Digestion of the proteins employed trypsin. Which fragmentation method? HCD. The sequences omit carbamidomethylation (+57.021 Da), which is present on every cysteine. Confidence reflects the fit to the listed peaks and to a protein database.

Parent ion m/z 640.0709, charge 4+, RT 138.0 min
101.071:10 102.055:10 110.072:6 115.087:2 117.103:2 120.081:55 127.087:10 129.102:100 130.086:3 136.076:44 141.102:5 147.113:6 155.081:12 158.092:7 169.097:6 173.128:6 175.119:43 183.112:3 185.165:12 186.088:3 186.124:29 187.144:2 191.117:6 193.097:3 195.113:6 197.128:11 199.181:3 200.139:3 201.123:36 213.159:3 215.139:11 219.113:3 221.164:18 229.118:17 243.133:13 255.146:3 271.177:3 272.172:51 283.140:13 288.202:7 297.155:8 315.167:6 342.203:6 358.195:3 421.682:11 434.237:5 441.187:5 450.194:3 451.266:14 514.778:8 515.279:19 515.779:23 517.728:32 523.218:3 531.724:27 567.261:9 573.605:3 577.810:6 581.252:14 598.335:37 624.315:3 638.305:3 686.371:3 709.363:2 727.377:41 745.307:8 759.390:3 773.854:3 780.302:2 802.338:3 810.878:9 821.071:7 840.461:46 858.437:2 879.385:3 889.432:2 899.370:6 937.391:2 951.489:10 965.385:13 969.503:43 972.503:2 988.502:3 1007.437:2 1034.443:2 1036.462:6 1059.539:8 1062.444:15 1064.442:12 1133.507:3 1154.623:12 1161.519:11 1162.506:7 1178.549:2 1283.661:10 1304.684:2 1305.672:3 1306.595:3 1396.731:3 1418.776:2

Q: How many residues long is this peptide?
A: The peptide is 22 residues long.

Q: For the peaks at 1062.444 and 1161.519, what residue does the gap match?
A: The two peaks differ by 99.075; this matches valine (V), residue mass 99.068.

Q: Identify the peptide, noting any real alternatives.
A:
1. PGQCGRADGYVLEGKELEFYLR	99%

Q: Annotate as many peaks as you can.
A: 175.119 [y1]; 288.202 [y2]; 451.266 [y3]; 598.335 [y4]; 727.377 [y5]; 840.461 [y6]; 969.503 [y7]; 1154.623 [y9]; 577.810 [y9^2]; 1283.661 [y10]; 1396.731 [y11]; 951.489 [y16^2]; 155.081 [b2]; 283.140 [b3]; 421.682 [b8^2]; 899.370 [b9]; 450.194 [b9^2]; 1062.444 [b10]; 531.724 [b10^2]; 1161.519 [b11]; 581.252 [b11^2]; 158.092 [y1-17]; 271.177 [y2-17]; 434.237 [y3-17]; 709.363 [y5-18]; 441.187 [b9-18^2]; 523.218 [b10-17^2]; 127.087 [a2]; 255.146 [a3]; 1034.443 [a10]; 1133.507 [a11]; 185.165 [int(VL-28)]; 186.088 [int(GQ)]; 186.124 [int(GK)]; 213.159 [int(VL)]; 215.139 [int(LE-28)]; 243.133 [int(LE)]; 297.155 [int(EGK-18)]; 315.167 [int(EGK)]; 342.203 [int(VLE)]; 101.071 [immonium Q]; 102.055 [immonium E]; 120.081 [immonium F]; 136.076 [immonium Y]

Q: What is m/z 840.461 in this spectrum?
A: That peak, m/z 840.461, is y6: the last 6 residues (LEFYLR), charge 1+.

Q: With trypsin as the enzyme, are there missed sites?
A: Cleavage was missed after R6 and K15, for a total of 2.

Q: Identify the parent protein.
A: Small ribosomal subunit protein eS8 (RPS8, P62241), residues 179 to 200.